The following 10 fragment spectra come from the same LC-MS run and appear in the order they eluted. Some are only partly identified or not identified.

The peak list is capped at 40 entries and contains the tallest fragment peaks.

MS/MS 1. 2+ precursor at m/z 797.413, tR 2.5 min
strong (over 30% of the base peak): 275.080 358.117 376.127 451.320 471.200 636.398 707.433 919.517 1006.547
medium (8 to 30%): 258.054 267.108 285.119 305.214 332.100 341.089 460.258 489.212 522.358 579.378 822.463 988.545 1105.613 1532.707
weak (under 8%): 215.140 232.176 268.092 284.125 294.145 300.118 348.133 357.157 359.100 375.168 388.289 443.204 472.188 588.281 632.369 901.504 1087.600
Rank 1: NC(+57.02)TIVSPDAGGAK(+304.21) [firm, 99%]
Modified residues: carbamidomethylation on C2 and a TMTpro tag on K13; Calculated monoisotopic mass: 1592.8153 Da; Explained intensity: 87%; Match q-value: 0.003; Organism: Homo sapiens; Measured neutral mass: 1592.811 Da
Ion assignments: 451.320 = y1; 522.358 = y2; 579.378 = y3; 636.398 = y4; 707.433 = y5; 822.463 = y6; 919.517 = y7; 460.258 = y7 2+; 1006.547 = y8; 1105.613 = y9; 275.080 = b2; 376.127 = b3; 489.212 = b4; 588.281 = b5; 901.504 = y7-H2O; 988.545 = y8-H2O; 1087.600 = y9-H2O; 258.054 = b2-NH3; 358.117 = b3-H2O; 359.100 = b3-NH3; 471.200 = b4-H2O; 472.188 = b4-NH3; 348.133 = a3; 215.140 = int(TI); 284.125 = int(PDA); 300.118 = int(SPD); 357.157 = int(C(+57.02)TI-H2O); 375.168 = int(C(+57.02)TI); 305.214 = tag ion

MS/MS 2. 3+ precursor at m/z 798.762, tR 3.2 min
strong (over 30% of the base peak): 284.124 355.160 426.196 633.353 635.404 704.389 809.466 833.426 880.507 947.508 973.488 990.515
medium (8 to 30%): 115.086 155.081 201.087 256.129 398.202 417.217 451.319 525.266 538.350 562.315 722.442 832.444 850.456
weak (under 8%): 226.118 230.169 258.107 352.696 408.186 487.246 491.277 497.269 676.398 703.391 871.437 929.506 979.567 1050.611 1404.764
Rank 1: (+304.21)-GEAAAER(+0.98)PGEAAVASSPSK(+304.21) [good, 90%]
Modified residues: a TMTpro tag on the N-terminus, citrullination on R7 and a TMTpro tag on K19; Calculated monoisotopic mass: 2393.2684 Da; Explained intensity: 79%; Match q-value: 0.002; Organism: Homo sapiens; Measured neutral mass: 2393.264 Da
Ion assignments: 451.319 = y1; 538.350 = y2; 635.404 = y3; 722.442 = y4; 809.466 = y5; 880.507 = y6; 979.567 = y7; 1050.611 = y8; 1404.764 = y12; 491.277 = b2; 562.315 = b3; 633.353 = b4; 704.389 = b5; 833.426 = b6; 990.515 = b7; 973.488 = b7-NH3; 487.246 = b7-NH3 2+; 871.437 = b16-H2O 2+; 676.398 = a5; 155.081 = int(PG); 201.087 = int(EA); 258.107 = int(GEA); 284.124 = int(PGE); 355.160 = int(PGEA); 426.196 = int(PGEAA); 525.266 = int(PGEAAV)

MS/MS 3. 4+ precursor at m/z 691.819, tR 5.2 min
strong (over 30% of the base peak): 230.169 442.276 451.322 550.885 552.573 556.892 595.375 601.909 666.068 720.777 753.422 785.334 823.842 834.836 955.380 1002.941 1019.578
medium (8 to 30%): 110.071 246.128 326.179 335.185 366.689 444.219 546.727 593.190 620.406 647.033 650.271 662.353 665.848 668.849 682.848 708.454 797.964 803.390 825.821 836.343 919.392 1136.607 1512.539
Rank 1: (+304.21)-HTGC(+57.02)C(+57.02)GDNDPIDVC(+57.02)EIGSK(+304.21) with a sodium ion in place of a proton (+21.982 Da); the site is not settled [tentative, 40%]
Measured neutral mass: 2763.247 Da
Ion assignments: 451.322 = y1; 595.375 = y3; 708.454 = y4; 1002.941 = y15 2+; 442.276 = b1; 546.727 = b7 2+; 834.836 = b12 2+; 825.821 = b12-H2O 2+; 955.380 = b14-H2O 2+; 110.071 = Imm-H

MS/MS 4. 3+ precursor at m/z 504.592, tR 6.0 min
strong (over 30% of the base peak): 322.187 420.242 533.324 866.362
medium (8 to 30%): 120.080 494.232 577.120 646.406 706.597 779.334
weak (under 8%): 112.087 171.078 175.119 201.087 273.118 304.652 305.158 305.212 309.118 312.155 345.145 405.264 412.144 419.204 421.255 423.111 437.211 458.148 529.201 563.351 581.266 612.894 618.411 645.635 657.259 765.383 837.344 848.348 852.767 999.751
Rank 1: (+304.21)-DIISDT(-18.01)SGDFR [tentative, 55%]; (+304.21)-DIISD(-18.01)TSGDFR [speculative, 25%]; (+304.21)-DIIS(-18.01)DTSGDFR [speculative, 5%]
Too few site-determining ions to place the modification firmly.
Measured neutral mass: 1510.754 Da
Ion assignments (best match): 175.119 = y1; 322.187 = y2; 437.211 = y3; 494.232 = y4; 581.266 = y5; 779.334 = y7; 866.362 = y8; 420.242 = b1; 533.324 = b2; 646.406 = b3; 305.158 = y2-NH3; 419.204 = y3-H2O; 848.348 = y8-H2O; 618.411 = a3; 171.078 = int(T(-18.01)S); 112.087 = Imm-R-NH3; 120.080 = Imm-F; 305.212 = tag ion

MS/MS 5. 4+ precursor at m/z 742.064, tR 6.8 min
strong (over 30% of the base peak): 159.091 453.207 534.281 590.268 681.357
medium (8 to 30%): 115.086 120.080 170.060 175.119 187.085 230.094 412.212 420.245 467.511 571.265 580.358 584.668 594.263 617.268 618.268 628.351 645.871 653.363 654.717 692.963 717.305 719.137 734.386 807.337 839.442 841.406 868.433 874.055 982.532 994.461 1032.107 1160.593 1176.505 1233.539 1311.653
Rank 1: (+304.21)-DNFWEM(+15.99)GDTGPC(+57.02)GPC(+57.02)SEIHYDR as its M+2 isotope [fair, 75%]; (+304.21)-DNFWEMGDTGP(+15.99)C(+57.02)GPC(+57.02)SEIHYDR as its M+2 isotope [speculative, 10%]
Too few site-determining ions to place the modification firmly.
Organism: Homo sapiens; Measured neutral mass: 2964.227 Da (M+2 peak)
Ion assignments (best match): 175.119 = y1; 453.207 = y3; 590.268 = y4; 1176.505 = y9; 1233.539 = y10; 617.268 = y10 2+; 420.245 = b1; 534.281 = b2; 681.357 = b3; 653.363 = a3; 120.080 = Imm-F; 159.091 = Imm-W

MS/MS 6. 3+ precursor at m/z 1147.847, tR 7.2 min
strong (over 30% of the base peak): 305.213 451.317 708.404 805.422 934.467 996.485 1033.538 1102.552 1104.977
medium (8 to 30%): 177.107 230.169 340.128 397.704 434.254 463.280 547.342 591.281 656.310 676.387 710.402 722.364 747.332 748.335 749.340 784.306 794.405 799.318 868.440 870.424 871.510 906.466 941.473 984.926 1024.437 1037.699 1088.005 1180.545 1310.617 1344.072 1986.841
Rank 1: (+304.21)-GTSGDAC(+57.02)NLEQGLC(+57.02)GC(+57.02)VEETGAC(+57.02)PC(+57.02)K(+304.21) as its M+3 isotope [tentative, 50%]; (+304.21)-GTSGDAC(+57.02)NLEQ(+0.98)GLC(+57.02)GC(+57.02)VEETGAC(+57.02)PC(+57.02)K(+304.21) as its M+2 isotope [speculative, 35%]; (+304.21)-GTSGDAC(+57.02)N(+0.98)LEQGLC(+57.02)GC(+57.02)VEETGAC(+57.02)PC(+57.02)K(+304.21) as its M+2 isotope [speculative, 5%]
Either deamidation, or the instrument picked a heavier isotope.
Organism: Homo sapiens; Measured neutral mass: 3440.519 Da (M+3 peak)
Ion assignments (best match): 451.317 = y1; 708.404 = y3; 868.440 = y4; 996.485 = y6; 463.280 = b2; 722.364 = b5; 1180.545 = b9; 305.213 = tag ion

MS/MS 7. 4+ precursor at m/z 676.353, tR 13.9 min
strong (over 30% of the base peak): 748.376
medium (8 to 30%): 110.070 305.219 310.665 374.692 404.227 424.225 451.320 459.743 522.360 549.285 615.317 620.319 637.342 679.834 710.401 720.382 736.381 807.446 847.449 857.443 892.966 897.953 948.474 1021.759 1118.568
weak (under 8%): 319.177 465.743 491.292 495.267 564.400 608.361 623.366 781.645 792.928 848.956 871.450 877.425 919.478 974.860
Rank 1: none found
Measured neutral mass: 2701.383 Da

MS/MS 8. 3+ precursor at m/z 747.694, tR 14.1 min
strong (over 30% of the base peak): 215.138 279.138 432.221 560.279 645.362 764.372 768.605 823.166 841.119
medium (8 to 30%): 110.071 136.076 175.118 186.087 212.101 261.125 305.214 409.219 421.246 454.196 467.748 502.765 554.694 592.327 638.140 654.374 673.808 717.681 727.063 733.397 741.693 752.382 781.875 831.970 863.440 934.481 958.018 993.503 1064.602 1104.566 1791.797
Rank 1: (+304.21)-AEGSDVANAVLDGADC(+57.02)IM(+15.99)L [tentative, 60%]
Measured neutral mass: 2240.060 Da
Ion assignments: 279.138 = y2; 764.372 = b5; 863.440 = b6; 934.481 = b7; 215.138 = y2-CH4SO; 261.125 = y2-H2O; 741.693 = precursor-H2O 3+; 305.214 = tag ion

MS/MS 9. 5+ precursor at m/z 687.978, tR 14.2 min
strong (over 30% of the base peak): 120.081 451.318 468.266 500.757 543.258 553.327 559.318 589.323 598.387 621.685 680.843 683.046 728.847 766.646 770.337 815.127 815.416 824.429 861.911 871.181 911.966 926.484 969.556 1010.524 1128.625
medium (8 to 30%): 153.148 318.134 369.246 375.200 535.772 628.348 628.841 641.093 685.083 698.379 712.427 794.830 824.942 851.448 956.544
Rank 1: (+304.21)-TFIGPGGNMPGYLRPETAQGIFLNFK(+304.21) as its M+2 isotope [tentative, 60%]
Measured neutral mass: 3434.854 Da (M+2 peak)
Ion assignments: 451.318 = y1; 598.387 = y2; 712.427 = y3; 969.556 = y14 2+; 553.327 = b2; 375.200 = int(FLN); 120.081 = Imm-F

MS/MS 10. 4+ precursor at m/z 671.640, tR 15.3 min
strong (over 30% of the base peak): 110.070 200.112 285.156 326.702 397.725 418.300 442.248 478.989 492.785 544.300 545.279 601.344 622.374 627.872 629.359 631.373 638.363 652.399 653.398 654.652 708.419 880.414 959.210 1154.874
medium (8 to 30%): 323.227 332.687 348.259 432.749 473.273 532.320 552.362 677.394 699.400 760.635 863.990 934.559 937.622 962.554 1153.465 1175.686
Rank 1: (+304.21)-IFSPNVVNLTLVDLPGM(+15.99)TK(+304.21) as its M+1 isotope [tentative, 55%]; (+304.21)-IFSPNVVNLTLVDLP(+15.99)GMTK(+304.21) as its M+1 isotope [speculative, 10%]
Too few site-determining ions to place the modification firmly.
Measured neutral mass: 2682.531 Da (M+1 peak)
Ion assignments (best match): 552.362 = y2; 699.400 = y3; 418.300 = b1; 652.399 = b3; 962.554 = b6; 1175.686 = b8; 638.363 = y9-H2O 2+; 653.398 = b3 isotope

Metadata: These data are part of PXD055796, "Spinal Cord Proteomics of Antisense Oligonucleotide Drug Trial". The sample was sourced from Homo sapiens. The sample: run type: fraction series; material: spinal cord tissue; extract: high-pH reversed-phase peptide fraction; fraction: 49. The peptides come from proteins digested with trypsin. Acquisition: HCD on Orbitrap Astral.